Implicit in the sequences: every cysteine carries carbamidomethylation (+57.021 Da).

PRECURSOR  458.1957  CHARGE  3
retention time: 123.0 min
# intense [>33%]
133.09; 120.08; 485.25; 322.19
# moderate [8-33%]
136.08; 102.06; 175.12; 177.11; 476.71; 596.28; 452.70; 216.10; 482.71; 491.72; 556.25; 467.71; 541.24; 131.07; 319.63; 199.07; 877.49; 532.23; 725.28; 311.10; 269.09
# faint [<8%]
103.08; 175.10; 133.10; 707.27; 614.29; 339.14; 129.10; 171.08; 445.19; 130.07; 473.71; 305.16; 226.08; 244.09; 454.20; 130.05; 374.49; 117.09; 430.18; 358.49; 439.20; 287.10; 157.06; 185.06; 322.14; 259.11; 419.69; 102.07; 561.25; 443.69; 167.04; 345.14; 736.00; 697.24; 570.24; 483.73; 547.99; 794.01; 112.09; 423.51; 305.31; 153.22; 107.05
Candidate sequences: {"NEFGSLSEYFR plus an aluminium ion in place of three protons (+23.958 Da), site not determined": "probable, 90%"}
Source protein: Mitochondrial inner membrane m-AAA protease component YTA10 (AFG3, P39925); Position in protein: 102-112; Species: Saccharomyces cerevisiae; Neutral mass: 1371.565 Da
Interpreted peaks: 120.08 [imm(F)], 485.25 [y3+], 322.19 [y2+], 136.08 [imm(Y)], 102.06 [imm(E)], 175.12 [y1+], 216.10 [a2+], 482.71 [y8-H2O++], 491.72 [y8++], 556.25 [y9-H2O++], 319.63 [y4++], 725.28 [y5+], 707.27 [y5-H2O+], 305.16 [y2-NH3+], 226.08 [b2-H2O+], 244.09 [b2+], 454.20 [y7-H2O++], 419.69 [y6++], 112.09 [imm(R-NH3)]

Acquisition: The sample material stems from Saccharomyces cerevisiae. Conditions of this sample: material: mitochondria. Peptides were generated by digestion with trypsin. Data acquired on Orbitrap Exploris 480.